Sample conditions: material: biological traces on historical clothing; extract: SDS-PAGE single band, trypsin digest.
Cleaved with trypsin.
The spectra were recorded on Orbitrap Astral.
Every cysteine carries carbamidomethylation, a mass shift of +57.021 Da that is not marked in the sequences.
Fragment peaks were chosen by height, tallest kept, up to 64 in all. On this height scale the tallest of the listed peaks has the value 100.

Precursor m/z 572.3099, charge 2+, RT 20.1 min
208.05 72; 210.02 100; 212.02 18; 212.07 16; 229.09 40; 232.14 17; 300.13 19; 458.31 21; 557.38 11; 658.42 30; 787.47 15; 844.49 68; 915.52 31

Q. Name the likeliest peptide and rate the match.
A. NNAGETVLLGR
Estimated probability: 0.99
Other candidates: n/a

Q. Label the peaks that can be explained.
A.
m/z 232.14: y(2)
m/z 458.31: y(4)
m/z 557.38: y(5)
m/z 658.42: y(6)
m/z 787.47: y(7)
m/z 844.49: y(8)
m/z 915.52: y(9)
m/z 229.09: b(2)
m/z 300.13: b(3)
m/z 212.07: b(2)-NH3

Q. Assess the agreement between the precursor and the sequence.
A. Taking 572.3095 as the calculated m/z, the error equals +0.8 ppm.

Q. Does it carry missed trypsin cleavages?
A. No missed cleavages.